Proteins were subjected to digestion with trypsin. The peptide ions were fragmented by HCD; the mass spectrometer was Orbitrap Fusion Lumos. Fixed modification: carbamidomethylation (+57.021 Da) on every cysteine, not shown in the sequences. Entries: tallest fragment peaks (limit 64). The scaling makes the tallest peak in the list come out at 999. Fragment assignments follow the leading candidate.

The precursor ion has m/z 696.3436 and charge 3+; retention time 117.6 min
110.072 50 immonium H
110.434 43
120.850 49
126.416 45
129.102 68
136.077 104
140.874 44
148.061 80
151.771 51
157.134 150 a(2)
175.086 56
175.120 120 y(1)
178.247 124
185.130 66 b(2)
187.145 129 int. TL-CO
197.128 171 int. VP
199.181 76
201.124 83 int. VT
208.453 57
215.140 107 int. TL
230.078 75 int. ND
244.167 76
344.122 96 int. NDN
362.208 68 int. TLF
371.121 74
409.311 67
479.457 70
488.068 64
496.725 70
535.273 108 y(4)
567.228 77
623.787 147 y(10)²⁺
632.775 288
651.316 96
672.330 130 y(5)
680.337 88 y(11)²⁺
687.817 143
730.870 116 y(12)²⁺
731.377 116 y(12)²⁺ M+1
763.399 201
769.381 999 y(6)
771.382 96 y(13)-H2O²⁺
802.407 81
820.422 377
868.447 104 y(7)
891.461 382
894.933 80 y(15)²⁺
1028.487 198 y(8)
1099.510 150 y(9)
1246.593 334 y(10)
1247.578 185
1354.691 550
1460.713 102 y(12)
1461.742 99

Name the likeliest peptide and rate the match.
IANDNVTLFACVPHSLCR
Confidence: 99%

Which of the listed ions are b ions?
b2.

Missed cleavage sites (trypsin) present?
Missed cleavages: none.

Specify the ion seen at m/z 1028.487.
mz=1028.487; ion=y(8); description=the last 8 residues (CVPHSLCR), charge 1+